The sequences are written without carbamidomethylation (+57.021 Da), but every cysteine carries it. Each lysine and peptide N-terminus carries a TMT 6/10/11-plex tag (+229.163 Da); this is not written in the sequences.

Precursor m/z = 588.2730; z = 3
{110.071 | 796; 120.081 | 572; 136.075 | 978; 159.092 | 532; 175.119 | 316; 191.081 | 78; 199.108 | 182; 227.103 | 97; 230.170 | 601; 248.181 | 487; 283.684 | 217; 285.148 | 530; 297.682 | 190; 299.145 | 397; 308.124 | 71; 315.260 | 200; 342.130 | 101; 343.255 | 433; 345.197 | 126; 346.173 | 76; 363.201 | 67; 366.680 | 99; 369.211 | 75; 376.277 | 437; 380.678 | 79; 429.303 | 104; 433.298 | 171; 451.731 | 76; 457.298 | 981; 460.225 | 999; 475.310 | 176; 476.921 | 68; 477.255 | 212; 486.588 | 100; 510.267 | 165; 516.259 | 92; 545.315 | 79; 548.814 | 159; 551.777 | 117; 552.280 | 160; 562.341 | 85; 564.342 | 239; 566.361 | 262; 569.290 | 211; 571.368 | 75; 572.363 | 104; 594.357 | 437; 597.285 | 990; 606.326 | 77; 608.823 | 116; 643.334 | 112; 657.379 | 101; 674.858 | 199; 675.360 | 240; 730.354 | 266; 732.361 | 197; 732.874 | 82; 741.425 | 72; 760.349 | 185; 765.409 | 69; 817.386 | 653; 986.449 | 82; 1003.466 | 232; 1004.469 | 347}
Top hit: DDHYWSGYFTSR
Probability: 0.99
Error: +1.2 ppm; Cleavages seen: 9 of 11; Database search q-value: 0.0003; Measured neutral mass: 1761.797 Da; Order not shown by the fragments: G7-Y8, T10-S11
Peaks accounted for:
- 110.07: imm. H
- 120.08: imm. F
- 136.08: imm. Y
- 159.09: imm. W
- 175.12: y(1)
- 230.17: whole tag
- 299.15: b(3)++
- 308.12: SGY internal
- 345.20: b(1)
- 346.17: y(3)-NH3
- 363.20: y(3)
- 380.68: b(4)++
- 460.23: b(2)
- 510.27: y(4)
- 569.29: a(3)
- 597.29: b(3)
- 730.35: y(6)
- 760.35: b(4)
- 817.39: y(7)
- 1003.47: y(8)

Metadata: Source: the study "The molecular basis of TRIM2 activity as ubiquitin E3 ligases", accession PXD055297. The study covers Homo sapiens and Mus musculus. Recorded for this sample: method: TMT isobaric labelling, high pH reversed-phase fractionation, nanoLC-MS/MS DDA; fraction: fraction 11. Peptides were generated by digestion with trypsin. The peptide ions were fragmented by HCD.